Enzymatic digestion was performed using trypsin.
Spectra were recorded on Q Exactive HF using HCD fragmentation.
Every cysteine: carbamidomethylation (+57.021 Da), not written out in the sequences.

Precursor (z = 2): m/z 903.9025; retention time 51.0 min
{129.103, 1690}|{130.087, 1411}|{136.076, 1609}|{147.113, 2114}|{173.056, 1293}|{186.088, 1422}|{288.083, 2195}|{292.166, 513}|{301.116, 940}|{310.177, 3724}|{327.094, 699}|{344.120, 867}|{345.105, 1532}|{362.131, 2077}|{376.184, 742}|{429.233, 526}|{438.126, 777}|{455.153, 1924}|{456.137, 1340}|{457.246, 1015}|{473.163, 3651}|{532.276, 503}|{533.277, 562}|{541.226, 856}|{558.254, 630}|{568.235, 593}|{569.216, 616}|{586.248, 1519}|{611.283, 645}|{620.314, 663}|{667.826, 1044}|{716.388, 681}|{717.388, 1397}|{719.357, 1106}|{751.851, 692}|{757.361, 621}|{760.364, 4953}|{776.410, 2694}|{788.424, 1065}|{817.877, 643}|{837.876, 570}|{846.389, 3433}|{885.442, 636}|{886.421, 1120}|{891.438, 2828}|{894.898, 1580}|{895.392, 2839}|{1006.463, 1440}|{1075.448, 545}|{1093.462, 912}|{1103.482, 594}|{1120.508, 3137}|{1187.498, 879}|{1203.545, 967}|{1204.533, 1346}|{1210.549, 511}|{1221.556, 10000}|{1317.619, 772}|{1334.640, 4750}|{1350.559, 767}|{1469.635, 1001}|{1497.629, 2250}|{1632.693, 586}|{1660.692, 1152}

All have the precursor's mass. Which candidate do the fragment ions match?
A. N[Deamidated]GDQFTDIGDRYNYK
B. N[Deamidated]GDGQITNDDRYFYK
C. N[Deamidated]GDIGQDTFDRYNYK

N[Deamidated]GDGQITNDDRYFYK, choice B.

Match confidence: 99%
Interpreted peaks:
- 147.11: y1+
- 310.18: y2+
- 457.25: y3+
- 620.31: y4+
- 776.41: y5+
- 891.44: y6+
- 1006.46: y7+
- 1120.51: y8+
- 1221.56: y9+
- 611.28: y9++
- 1334.64: y10+
- 667.83: y10++
- 760.36: y12++
- 817.88: y13++
- 846.39: y14++
- 173.06: b2+
- 288.08: b3+
- 345.11: b4+
- 473.16: b5+
- 586.25: b6+
- 1187.50: b11+
- 1350.56: b12+
- 1497.63: b13+
- 1660.69: b14+
- 129.10: y1-H2O+
- 130.09: y1-NH3+
- 292.17: y2-H2O+
- 1103.48: y8-NH3+
- 1203.55: y9-H2O+
- 1204.53: y9-NH3+
- 1317.62: y10-NH3+
- 751.85: y12-NH3++
- 837.88: y14-NH3++
- 327.09: b4-H2O+
- 455.15: b5-H2O+
- 456.14: b5-NH3+
- 568.24: b6-H2O+
- 569.22: b6-NH3+
- 558.25: a6+
- 1469.64: a13+
- 1632.69: a14+
- 894.90: precursor-H2O++
- 895.39: precursor-NH3++
- 186.09: int. GQ
- 301.12: int. DGQ
- 136.08: Y immonium